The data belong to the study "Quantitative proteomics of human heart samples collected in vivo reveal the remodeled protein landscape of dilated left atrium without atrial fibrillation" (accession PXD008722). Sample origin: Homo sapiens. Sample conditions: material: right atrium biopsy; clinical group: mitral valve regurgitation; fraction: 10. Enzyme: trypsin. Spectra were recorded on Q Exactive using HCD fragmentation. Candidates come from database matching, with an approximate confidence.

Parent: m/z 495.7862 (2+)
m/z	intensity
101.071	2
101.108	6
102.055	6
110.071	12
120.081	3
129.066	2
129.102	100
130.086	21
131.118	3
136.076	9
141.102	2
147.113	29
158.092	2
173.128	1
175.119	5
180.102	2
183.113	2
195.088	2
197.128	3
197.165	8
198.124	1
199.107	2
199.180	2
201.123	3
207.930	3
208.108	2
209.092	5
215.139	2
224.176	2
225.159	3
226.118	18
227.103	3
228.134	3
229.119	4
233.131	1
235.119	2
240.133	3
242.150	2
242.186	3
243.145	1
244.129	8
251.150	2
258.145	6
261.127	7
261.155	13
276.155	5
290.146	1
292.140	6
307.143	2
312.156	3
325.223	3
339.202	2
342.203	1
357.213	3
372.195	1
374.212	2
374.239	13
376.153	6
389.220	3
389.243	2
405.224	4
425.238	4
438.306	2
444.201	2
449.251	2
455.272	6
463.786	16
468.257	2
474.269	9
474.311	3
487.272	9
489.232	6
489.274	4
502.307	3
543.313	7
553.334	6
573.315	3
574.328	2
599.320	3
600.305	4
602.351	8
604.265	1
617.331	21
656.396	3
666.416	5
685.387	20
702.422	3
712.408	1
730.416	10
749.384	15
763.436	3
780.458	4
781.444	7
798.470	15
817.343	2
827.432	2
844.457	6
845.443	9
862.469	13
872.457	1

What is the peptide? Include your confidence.
* KLM[Oxidation]LDLNK, probability 99%

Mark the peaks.
y1-H2O (129.102); y1 (147.113); y1-NH3 (130.086); b5 (617.331); y6-CH4SO (685.387); prec-CH4SO++ (463.786); y7-CH4SO (798.470); y6 (749.384); y7 (862.469); y3 (374.239); y2 (261.155); b6 (730.416); y7-NH3 (845.443); prec-NH3++ (487.272); y5 (602.351); y2-NH3 (244.129); internal M[Oxidation]LD (376.153); b5-CH4SO (553.334); b7 (844.457); a1 (101.108); b6-CH4SO (666.416); b7-CH4SO (780.458); b5-NH3 (600.305); b5-H2O (599.320); b2 (242.186); a6 (702.422); b4 (502.307); b3-CH4SO (325.223); b3 (389.220); b2-NH3 (225.159); a4 (474.311); y3-NH3 (357.213); b7-NH3 (827.432); b2-H2O (224.176); b4-CH4SO (438.306); internal LM[Oxidation]L (374.212); b4-NH3++ (243.145); internal LDL (342.203); b3-NH3 (372.195); b6-H2O (712.408)

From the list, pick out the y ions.
y1, y2, y3, y5, y6 and y7.

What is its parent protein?
Trifunctional enzyme subunit beta, mitochondrial (HADHB, P55084), residues 181 to 188.

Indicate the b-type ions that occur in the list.
b2, b3, b4, b5, b6 and b7.